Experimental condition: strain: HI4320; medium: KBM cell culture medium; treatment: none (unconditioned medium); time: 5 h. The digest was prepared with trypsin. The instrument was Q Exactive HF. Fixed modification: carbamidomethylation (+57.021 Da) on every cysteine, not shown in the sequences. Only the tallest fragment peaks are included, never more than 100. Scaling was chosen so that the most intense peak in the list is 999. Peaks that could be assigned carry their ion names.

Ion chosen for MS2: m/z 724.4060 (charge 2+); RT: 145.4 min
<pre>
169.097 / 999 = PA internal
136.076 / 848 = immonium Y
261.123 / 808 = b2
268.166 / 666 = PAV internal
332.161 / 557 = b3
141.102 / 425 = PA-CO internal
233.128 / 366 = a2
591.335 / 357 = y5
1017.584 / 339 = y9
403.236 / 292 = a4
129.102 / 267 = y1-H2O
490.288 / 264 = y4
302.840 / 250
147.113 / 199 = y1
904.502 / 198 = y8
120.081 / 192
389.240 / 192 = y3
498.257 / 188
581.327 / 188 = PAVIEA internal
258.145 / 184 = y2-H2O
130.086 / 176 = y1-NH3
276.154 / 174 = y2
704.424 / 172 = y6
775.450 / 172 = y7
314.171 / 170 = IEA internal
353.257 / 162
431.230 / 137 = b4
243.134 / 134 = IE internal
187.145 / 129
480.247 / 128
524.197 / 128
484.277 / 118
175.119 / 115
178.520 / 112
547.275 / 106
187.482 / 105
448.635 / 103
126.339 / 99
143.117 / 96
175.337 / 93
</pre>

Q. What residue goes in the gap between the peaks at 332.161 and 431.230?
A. The separation is 99.069, consistent with valine (V) at residue mass 99.068.

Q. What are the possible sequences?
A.
1) YPAVIEAITTLEK (almost certain, 99%)

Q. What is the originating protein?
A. YcaO domain-containing protein (PMI0707, B4EVA0, Proteus mirabilis), residues 227 to 239.